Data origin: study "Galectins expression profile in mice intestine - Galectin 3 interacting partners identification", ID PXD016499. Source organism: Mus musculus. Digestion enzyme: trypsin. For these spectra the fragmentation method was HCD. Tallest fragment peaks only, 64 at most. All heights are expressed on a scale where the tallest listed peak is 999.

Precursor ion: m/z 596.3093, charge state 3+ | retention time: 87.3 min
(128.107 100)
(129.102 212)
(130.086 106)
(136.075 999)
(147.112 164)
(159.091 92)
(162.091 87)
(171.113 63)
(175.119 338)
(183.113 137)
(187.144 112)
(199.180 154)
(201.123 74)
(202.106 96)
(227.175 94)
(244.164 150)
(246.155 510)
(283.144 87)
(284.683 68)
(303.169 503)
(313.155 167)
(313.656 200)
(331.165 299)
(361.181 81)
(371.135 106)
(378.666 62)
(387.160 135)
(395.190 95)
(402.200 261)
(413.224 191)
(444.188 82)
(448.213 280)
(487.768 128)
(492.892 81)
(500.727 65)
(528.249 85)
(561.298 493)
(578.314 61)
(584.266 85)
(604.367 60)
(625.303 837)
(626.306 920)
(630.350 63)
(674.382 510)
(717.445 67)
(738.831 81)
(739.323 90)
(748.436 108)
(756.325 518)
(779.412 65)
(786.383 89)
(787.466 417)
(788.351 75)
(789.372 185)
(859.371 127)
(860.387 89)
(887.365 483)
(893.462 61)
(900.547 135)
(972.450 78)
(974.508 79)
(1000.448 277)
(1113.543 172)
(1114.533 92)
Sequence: RDDPSGQMLLLLSDAR (prob. 99%)
PTMs: none
Calculated monoisotopic mass: 1785.9043 Da
Error: +1.0 ppm
Explained intensity: 37%
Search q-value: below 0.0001
From protein: Plectin (Plec, Q9QXS1)
Taxon: Mus musculus
Precursor neutral mass: 1785.906 Da
Explained peaks: y1 at 175.119; y2 at 246.155; y3 at 361.181; y4 at 448.213; y5 at 561.298; y6 at 674.382; y7 at 787.466; y8 at 900.547; b3 at 387.160; b7 at 756.325; b7^2 at 378.666; b8 at 887.365; b8^2 at 444.188; b9 at 1000.448; b9^2 at 500.727; b10 at 1113.543; a8 at 859.371; a9 at 972.450